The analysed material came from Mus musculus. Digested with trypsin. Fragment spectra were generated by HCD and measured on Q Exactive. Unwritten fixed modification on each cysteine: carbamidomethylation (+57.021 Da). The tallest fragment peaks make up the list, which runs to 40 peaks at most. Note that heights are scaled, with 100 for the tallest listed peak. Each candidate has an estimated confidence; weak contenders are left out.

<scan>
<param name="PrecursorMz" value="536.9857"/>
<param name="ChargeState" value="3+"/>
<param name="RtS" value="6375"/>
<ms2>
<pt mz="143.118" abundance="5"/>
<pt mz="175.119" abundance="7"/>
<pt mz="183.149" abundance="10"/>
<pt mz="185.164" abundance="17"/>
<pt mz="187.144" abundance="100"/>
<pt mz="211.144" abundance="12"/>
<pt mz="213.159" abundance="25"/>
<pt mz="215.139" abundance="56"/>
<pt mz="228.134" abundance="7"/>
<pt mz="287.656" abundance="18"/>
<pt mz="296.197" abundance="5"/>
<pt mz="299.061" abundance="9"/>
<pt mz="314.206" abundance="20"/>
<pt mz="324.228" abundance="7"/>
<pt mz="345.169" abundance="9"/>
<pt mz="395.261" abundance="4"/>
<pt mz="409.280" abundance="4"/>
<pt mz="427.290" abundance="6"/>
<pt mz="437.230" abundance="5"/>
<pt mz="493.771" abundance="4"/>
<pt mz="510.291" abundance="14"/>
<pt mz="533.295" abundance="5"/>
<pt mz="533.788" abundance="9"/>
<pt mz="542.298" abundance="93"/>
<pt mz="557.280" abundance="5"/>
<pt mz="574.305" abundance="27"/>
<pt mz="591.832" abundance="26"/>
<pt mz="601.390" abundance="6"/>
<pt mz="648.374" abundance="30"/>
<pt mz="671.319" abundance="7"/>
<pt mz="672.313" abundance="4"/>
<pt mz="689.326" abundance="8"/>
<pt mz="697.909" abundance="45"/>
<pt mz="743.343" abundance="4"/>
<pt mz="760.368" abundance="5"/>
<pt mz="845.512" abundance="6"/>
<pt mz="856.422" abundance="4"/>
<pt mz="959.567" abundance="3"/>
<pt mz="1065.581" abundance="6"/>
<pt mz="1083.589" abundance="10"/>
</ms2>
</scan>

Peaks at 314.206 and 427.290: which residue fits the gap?
Gap: 113.084 | Match: leucine or isoleucine (L/I) | Residue mass: 113.084

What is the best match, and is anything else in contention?
TLVLVPLLAN[Deamidated]NRER - 0.99

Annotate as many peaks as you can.
175.119 y1
574.305 y4
287.656 y4²⁺
689.326 y5
345.169 y5²⁺
760.368 y6
437.230 y7²⁺
493.771 y8²⁺
1083.589 y9
542.298 y9²⁺
591.832 y10²⁺
648.374 y11²⁺
697.909 y12²⁺
215.139 b2
314.206 b3
427.290 b4
557.280 y4-NH3
671.319 y5-H2O
743.343 y6-NH3
856.422 y7-NH3
1065.581 y9-H2O
533.295 y9-H2O²⁺
533.788 y9-NH3²⁺
296.197 b3-H2O
409.280 b4-H2O
187.144 a2
183.149 int(PL-CO)
185.164 int(LV-CO)
211.144 int(PL)
213.159 int(LV)
324.228 int(PLL)
395.261 int(PLLA)
510.291 int(PLLAN[Deamidated])

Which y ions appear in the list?
y1, y4, y5, y6, y7, y8, y9, y10, y11 and y12.

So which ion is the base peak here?
m/z 187.144 corresponds to a2, i.e. the first 2 residues (TL), charge 1+, minus CO.

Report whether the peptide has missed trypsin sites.
Yes, 1; the enzyme did not cut after R12.

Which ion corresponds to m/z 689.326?
m/z 689.326, ion y5, the last 5 residues (NNRER), charge 1+.